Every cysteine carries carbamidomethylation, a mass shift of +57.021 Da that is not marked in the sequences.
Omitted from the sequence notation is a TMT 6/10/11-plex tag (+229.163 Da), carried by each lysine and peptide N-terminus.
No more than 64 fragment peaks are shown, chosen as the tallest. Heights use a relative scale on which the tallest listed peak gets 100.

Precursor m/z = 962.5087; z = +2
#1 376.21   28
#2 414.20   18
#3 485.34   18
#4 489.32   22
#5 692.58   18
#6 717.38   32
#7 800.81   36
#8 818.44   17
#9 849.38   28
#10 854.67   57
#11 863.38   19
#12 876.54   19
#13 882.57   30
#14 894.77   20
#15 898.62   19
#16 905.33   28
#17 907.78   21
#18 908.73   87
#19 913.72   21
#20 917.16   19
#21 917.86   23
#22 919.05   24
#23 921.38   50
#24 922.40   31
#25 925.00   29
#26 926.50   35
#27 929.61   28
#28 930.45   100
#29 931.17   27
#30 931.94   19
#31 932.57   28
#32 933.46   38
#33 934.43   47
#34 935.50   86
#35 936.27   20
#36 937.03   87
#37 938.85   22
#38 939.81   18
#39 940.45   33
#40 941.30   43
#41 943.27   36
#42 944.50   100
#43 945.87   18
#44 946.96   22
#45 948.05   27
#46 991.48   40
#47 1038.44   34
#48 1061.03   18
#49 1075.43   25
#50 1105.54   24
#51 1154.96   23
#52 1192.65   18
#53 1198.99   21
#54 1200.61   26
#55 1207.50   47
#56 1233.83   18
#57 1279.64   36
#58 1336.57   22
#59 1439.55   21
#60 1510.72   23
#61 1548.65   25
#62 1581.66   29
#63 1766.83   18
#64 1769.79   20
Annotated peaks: 376.21 y1, 489.32 y2, 717.38 y4, 933.46 y6, 1105.54 y8, 1192.65 y9, 1279.64 y10, 1439.55 y11, 1510.72 y12, 1581.66 y13, 414.20 b2, 485.34 b3, 991.48 b8, 1207.50 b10, 1336.57 b11, 1548.65 b13
Candidates, best first: {"LAACSSGDTDEVLK": "99%"}
PTMs: only the fixed ones
Bond coverage: 11 of 13
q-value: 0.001
Organism: Mus musculus
Precursor neutral mass: 1923.003 Da
Order not shown by the fragments: G7-D8, T9-D10

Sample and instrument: Sample species: Mus musculus. Proteolysis: trypsin. Spectra were acquired by CID fragmentation; the instrument was Orbitrap Fusion Lumos. Fragment masses are of low resolution, good to about 0.5 m/z.